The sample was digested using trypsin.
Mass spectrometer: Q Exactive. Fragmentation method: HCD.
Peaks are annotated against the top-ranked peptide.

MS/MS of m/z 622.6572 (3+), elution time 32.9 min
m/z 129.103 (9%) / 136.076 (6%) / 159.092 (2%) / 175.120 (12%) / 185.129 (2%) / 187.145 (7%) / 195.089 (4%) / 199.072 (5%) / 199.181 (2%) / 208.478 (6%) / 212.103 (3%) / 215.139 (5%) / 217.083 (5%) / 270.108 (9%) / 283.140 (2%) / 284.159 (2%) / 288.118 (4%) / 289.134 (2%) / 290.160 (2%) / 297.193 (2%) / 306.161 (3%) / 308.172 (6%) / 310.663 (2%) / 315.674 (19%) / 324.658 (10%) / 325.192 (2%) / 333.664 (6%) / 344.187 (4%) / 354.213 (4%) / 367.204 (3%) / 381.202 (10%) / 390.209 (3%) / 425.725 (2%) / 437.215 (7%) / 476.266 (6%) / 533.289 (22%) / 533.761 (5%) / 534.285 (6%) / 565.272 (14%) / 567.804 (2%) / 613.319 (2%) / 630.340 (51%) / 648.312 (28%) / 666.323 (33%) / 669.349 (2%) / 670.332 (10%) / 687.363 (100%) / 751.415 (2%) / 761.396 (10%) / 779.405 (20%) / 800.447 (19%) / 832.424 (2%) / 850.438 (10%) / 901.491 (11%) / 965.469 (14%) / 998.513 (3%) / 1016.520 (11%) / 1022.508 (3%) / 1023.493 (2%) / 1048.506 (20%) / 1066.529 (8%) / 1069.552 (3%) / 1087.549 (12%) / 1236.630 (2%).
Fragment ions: y1 +R = 175.120 | y2 +M = 306.161 | y4 +GI = 476.266 | y5 +G = 533.289 | y6 +P = 630.340 | y6^2+ = 315.674 | y7 +G = 687.363 | y7^2+ = 344.187 | y8 +L = 800.447 | y9 +T = 901.491 | y10 +D = 1016.520 | y11 +A = 1087.549 | b2 +HG = 195.089 | b3 +L = 308.172 | b4 +E = 437.215 | b5 +Q = 565.272 | b5^2+ = 283.140 | b6 +T = 666.323 | b6^2+ = 333.664 | b7 +I = 779.405 | b7^2+ = 390.209 | b8 +A = 850.438 | b8^2+ = 425.725 | b9 +D = 965.469 | b10 +T = 1066.529 | b10^2+ = 533.761 | b12 +LG = 1236.630 | y2-NH3 = 289.134 | y6-NH3 = 613.319 | y7-NH3 = 670.332 | y10-H2O = 998.513 | y11-H2O = 1069.552 | b3-H2O = 290.160 | b6-H2O = 648.312 | b6-H2O^2+ = 324.658 | b7-H2O = 761.396 | b7-H2O^2+ = 381.202 | b8-H2O = 832.424 | b10-H2O = 1048.506 | a7 = 751.415 | int(IA) = 185.129 | int(TI-CO) = 187.145 | int(DT-H2O) = 199.072 | int(GPG) = 212.103 | int(TI) = 215.139 | int(DT) = 217.083 | int(ADT-H2O) = 270.108 | int(ADT) = 288.118
Candidates:
1. HGLEQTIADTLGPGGIMR 0.99
Molecular formula: C79H132N24O26S
Mass error: +1.7 ppm
Bond coverage: 15 of 17
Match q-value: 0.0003
Measured neutral mass: 1864.950 Da
Order not fixed by the main ion series: H1-G2, G15-I16